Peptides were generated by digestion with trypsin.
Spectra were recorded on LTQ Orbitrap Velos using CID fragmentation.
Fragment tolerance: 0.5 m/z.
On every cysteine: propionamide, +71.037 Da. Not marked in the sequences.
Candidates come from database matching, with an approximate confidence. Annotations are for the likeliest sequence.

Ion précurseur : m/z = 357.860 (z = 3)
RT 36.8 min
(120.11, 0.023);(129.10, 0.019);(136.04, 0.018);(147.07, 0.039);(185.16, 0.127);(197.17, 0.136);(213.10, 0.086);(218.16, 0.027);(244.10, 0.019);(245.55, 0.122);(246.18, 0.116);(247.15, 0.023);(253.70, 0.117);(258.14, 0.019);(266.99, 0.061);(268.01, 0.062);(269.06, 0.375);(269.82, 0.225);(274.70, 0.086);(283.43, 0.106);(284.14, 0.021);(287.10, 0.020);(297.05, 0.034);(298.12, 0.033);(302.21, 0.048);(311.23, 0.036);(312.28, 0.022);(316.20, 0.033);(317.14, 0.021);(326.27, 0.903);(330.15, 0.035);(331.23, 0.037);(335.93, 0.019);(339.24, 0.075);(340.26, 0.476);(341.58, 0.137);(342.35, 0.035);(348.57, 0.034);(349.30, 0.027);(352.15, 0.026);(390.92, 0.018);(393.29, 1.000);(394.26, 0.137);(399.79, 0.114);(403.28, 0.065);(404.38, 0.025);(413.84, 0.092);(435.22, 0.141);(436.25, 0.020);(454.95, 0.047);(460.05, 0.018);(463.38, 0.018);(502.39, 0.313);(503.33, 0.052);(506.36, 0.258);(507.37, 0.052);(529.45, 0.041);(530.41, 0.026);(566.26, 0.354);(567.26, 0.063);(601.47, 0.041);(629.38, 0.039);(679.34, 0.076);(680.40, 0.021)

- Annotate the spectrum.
  120.11: immonium F | 147.07: y1 | 197.17: y3++ | 246.18: y2 | 253.70: y4++ | 274.70: b4-H2O++ | 302.21: b2-H2O | 340.26: b5++ | 393.29: y3 | 394.26: y3 13C | 413.84: b6++ | 435.22: b3 | 436.25: b3 13C | 506.36: y4 | 507.37: y4 13C | 566.26: b4 | 567.26: b4 13C | 679.34: b5 | 680.40: b5 13C

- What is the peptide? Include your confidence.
  1) YRDMLFVK, probability 0.99

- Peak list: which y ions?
  y1, y2, y3 and y4.

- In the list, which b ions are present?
  b3, b4, b5 and b6.